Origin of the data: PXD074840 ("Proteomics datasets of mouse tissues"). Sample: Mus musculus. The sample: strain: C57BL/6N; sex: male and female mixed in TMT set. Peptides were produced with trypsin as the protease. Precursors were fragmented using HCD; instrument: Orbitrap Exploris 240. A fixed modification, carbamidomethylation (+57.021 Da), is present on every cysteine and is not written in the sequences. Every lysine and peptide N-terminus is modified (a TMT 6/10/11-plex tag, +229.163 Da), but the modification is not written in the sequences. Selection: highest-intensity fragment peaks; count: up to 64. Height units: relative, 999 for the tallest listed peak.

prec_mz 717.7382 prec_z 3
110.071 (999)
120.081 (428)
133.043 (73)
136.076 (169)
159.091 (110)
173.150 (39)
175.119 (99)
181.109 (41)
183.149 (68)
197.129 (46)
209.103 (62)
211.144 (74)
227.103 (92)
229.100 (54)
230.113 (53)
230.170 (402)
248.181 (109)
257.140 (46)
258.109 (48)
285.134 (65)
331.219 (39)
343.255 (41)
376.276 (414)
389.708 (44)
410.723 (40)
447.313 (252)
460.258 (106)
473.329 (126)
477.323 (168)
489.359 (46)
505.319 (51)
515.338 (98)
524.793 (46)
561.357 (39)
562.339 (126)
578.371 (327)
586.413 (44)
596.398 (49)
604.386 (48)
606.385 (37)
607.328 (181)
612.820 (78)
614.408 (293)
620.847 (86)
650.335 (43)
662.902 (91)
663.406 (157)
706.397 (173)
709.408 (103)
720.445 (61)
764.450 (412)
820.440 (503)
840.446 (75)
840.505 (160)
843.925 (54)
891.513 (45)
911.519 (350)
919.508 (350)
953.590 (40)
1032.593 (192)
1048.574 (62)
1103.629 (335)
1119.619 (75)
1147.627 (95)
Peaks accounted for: 110.071 imm H, 820.440 b5, 120.081 imm F, 376.276 y1, 764.450 y4, 230.170 tag ion, 911.519 y5, 919.508 b6, 1103.629 b8, 578.371 y3, 1032.593 b7, 607.328 b3, 706.397 b4, 477.323 y2, 159.091 imm W, 620.847 b9++, 1119.619 y7, 285.134 int(HF), 1048.574 y6, 209.103 int(AH), 524.793 y6++, 257.140 int(HF-CO), 891.513 a6, 181.109 int(AH-CO), 331.219 b1
Top hit: TFEVNVLAHFWTTK
Probability: 99%
Mass error: -0.1 ppm; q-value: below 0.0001; Stretches of unproven order: F2-E3